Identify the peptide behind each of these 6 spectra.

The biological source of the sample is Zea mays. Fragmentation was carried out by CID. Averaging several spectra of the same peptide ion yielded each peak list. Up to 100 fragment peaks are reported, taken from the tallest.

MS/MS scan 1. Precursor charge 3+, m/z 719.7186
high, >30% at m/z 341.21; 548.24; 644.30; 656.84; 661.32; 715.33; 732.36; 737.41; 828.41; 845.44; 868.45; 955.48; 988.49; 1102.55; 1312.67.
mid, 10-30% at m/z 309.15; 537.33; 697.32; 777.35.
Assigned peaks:
* 341.21 = y3 +PPK
* 537.33 = y5 +PV
* 737.41 = y7 +AE
* 868.45 = y8 +M
* 955.48 = y9 +S
* 1102.55 = y10 +F
* 1312.67 = y12 +PL
* 656.84 = y12^2
* 548.24 = b5
* 661.32 = b6 +L
* 732.36 = b7 +A
* 845.44 = b8 +I
* 644.30 = b6-17
* 715.33 = b7-17
* 828.41 = b8-17
Peptide: NTFANLAIPLFSMAEPVPPK, probability 99%
Elemental formula: C101H157N23O27S
Monoisotopic mass: 2156.1340 Da
Intensity explained: 85%

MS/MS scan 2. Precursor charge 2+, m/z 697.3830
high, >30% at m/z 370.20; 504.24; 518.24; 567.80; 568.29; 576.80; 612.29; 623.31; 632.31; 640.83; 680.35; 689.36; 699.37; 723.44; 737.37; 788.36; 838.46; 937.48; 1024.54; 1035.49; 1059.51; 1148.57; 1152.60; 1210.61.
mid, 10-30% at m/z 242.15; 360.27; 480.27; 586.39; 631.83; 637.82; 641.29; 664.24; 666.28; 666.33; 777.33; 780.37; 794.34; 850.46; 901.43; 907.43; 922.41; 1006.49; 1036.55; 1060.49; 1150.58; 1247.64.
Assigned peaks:
* 586.39 = y5
* 723.44 = y6 +H
* 838.46 = y7 +D
* 1024.54 = y8 +W
* 1152.60 = y9 +Q
* 576.80 = y9^2
* 640.83 = y10^2 +Q
* 242.15 = b2 +LQ
* 370.20 = b3 +Q
* 922.41 = b7
* 1035.49 = b8 +I
* 518.24 = b8^2
* 1148.57 = b9 +L
* 1247.64 = b10 +V
* 567.80 = y9-18^2
* 568.29 = y9-17^2
* 631.83 = y10-18^2
* 632.31 = y10-17^2
Peptide: LQQWDHNILVK, probability 99%
Elemental formula: C64H100N18O17
Monoisotopic mass: 1392.7514 Da
Intensity explained: 43%

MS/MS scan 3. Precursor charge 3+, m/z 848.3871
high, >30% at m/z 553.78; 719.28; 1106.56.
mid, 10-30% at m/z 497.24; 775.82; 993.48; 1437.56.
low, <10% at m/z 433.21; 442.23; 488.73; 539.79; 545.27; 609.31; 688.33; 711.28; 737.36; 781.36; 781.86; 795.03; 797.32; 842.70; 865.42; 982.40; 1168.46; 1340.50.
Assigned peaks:
* 797.32 = y7
* 982.40 = y9 +GQ
* 1168.46 = y11 +GE
* 1340.50 = y13 +N[Deamidated]G
* 1437.56 = y14 +P
* 719.28 = y14^2
* 775.82 = y15^2 +L
* 609.31 = b5
* 737.36 = b6 +Q
* 865.42 = b7 +Q
* 993.48 = b8 +Q
* 497.24 = b8^2
* 1106.56 = b9 +L
* 553.78 = b9^2
* 688.33 = b12^2 +PN[Deamidated]G
* 781.36 = b14^2 +GE
* 488.73 = b8-17^2
* 545.27 = b9-17^2
* 842.70 = p-17^3
* 781.86 = b14^2 13C
Peptide: MLHLNQQQLPN[Deamidated]GGEGQGEDDAYK, probability 90%
Elemental formula: C106H163N31O40S
Monoisotopic mass: 2542.1394 Da
Intensity explained: 93%

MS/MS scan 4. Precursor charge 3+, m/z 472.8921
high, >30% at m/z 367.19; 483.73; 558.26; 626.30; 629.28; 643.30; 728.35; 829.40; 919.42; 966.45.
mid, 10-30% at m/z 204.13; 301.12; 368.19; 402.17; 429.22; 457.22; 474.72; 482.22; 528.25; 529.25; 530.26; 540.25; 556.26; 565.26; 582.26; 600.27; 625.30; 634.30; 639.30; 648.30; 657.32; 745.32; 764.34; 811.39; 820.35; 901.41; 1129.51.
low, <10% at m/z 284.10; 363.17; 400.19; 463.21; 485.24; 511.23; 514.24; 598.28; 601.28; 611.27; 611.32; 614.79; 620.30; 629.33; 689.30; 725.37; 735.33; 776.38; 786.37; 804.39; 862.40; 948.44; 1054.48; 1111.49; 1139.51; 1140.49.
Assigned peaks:
* 204.13 = y2 +GK
* 367.19 = y3 +Y
* 482.22 = y4 +D
* 629.28 = y5 +F
* 728.35 = y6 +V
* 829.40 = y7 +T
* 966.45 = y8 +H
* 483.73 = y8^2
* 1129.51 = y9 +Y
* 565.26 = y9^2
* 614.79 = y10^2 +V
* 643.30 = y11^2 +G
* 689.30 = b6
* 611.27 = y5-18
* 811.39 = y7-18
* 948.44 = y8-18
* 474.72 = y8-18^2
* 1111.49 = y9-18
* 556.26 = y9-18^2
* 634.30 = y11-18^2
* 301.12 = int YH
* 400.19 = int VYH
* 402.17 = int YHT
* 457.22 = int GVYH
* 463.21 = int TVFD
* 485.24 = int HTVF
* 368.19 = y3 13C
Peptide: MGVYHTVFDYGK, probability 99%
Elemental formula: C66H93N15O18S
Monoisotopic mass: 1415.6544 Da
Intensity explained: 61%

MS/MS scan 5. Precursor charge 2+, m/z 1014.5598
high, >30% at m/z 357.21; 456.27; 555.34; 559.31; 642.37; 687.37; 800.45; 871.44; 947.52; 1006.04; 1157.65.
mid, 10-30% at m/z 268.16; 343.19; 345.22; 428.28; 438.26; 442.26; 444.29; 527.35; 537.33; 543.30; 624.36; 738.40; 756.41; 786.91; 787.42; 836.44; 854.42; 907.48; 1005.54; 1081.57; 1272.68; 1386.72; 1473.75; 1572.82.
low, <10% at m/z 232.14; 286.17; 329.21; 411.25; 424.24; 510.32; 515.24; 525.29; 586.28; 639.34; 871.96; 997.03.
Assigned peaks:
* 232.14 = y2 +GR
* 345.22 = y3 +L
* 444.29 = y4 +V
* 559.31 = y5 +D
* 687.37 = y6 +Q
* 800.45 = y7 +L
* 947.52 = y8 +F
* 1157.65 = y10 +PL
* 1272.68 = y11 +D
* 1386.72 = y12 +N
* 1473.75 = y13 +S
* 1572.82 = y14 +V
* 786.91 = y14^2
* 836.44 = y15^2 +V
* 871.96 = y16^2 +A
* 907.48 = y17^2 +A
* 286.17 = b3 +LTA
* 357.21 = b4 +A
* 456.27 = b5 +V
* 555.34 = b6 +V
* 642.37 = b7 +S
* 756.41 = b8 +N
* 871.44 = b9 +D
* 1081.57 = b11 +PL
* 268.16 = b3-18
* 438.26 = b5-18
* 537.33 = b6-18
* 624.36 = b7-18
* 738.40 = b8-18
* 854.42 = b9-17
* 329.21 = a4
* 428.28 = a5
* 527.35 = a6
* 1005.54 = p-18^2
* 1006.04 = p-17^2
* 343.19 = int TAAV
* 787.42 = y14^2 13C
Peptide: LTAAVVSNDPLFLQDVLGR, probability 99%
Elemental formula: C91H150N24O28
Monoisotopic mass: 2027.1051 Da
Intensity explained: 91%

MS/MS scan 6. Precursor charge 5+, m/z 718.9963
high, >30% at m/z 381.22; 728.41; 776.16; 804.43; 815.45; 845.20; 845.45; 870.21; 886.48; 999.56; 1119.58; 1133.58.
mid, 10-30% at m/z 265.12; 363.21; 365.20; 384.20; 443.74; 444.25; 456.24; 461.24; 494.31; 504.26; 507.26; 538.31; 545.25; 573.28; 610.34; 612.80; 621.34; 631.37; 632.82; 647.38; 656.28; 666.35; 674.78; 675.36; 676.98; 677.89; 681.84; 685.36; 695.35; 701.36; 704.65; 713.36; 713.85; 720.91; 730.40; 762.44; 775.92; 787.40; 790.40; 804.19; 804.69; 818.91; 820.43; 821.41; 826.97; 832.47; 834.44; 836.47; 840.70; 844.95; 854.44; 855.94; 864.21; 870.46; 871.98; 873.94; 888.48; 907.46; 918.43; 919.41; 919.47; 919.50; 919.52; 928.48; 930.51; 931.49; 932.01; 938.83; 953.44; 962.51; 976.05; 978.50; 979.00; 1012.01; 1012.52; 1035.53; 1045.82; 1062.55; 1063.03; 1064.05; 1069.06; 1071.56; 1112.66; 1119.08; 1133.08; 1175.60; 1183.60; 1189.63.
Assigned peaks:
* 381.22 = y3 +PHK
* 494.31 = y4 +L
* 631.37 = y5 +H
* 728.41 = y6 +P
* 815.45 = y7 +S
* 886.48 = y8 +A
* 443.74 = y8^2
* 999.56 = y9 +L
* 1112.66 = y10 +L
* 621.34 = y11^2 +E
* 677.89 = y12^2 +I
* 976.05 = y18^2
* 1062.55 = b9
* 1133.58 = b10 +A
* 1119.08 = b21^2
* 1175.60 = b22^2 +I
* 363.21 = y3-18
* 826.97 = y15-17^2
Peptide: LTYLSSLHFAPVSSHPLAFPAIELLASPHLPHK, probability 90%
Elemental formula: C171H260N42O43
Monoisotopic mass: 3589.9449 Da
Intensity explained: 30%